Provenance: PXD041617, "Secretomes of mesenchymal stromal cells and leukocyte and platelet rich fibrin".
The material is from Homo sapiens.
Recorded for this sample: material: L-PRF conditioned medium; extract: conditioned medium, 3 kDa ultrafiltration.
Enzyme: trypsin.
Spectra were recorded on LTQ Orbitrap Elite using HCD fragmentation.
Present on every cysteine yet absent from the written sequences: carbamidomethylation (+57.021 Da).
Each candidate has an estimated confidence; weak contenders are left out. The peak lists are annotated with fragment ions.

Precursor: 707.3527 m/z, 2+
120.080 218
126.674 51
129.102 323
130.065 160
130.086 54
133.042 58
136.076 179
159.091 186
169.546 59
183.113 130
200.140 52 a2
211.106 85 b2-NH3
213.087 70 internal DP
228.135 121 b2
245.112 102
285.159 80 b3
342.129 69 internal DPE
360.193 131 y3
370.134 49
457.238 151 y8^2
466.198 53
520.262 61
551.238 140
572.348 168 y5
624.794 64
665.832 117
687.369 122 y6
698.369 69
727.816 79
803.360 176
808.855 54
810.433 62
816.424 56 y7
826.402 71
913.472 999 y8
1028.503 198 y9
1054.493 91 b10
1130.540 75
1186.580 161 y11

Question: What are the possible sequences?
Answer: LNGTDPEDVIRNA (99%)

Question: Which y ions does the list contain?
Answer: y3, y5, y6, y7, y8, y9 and y11.

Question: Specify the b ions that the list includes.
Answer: b2, b3 and b10.

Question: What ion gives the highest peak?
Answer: m/z 913.472, ion y8, the last 8 residues (PEDVIRNA), charge 1+.

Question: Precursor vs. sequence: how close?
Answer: Expected m/z 707.3521; deviation +0.9 ppm.